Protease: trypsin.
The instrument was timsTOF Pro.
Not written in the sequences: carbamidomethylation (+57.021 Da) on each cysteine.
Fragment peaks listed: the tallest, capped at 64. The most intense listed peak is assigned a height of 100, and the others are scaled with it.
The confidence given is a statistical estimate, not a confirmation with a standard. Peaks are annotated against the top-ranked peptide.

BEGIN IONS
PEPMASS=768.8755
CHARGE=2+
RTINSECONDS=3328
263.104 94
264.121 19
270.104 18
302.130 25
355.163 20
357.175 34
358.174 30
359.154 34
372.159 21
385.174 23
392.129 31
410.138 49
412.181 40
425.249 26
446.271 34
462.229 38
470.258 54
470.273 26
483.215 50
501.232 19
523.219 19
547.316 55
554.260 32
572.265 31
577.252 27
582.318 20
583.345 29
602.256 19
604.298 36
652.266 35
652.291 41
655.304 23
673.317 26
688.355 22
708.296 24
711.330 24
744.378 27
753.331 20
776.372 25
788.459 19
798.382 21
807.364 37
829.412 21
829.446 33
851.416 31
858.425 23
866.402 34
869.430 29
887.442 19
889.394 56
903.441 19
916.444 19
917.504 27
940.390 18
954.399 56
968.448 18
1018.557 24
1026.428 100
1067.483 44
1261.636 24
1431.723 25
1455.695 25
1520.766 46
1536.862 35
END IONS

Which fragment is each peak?
b3 357.175; y3-17 358.174; y4 462.229; b4 470.258; y5 577.252; b5 583.345; y6 708.296; y7 807.364; b7 829.446; y8 954.399; y9 1067.483

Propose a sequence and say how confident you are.
IDQLIM[Oxidation]VMDSNNK (confidence 99%)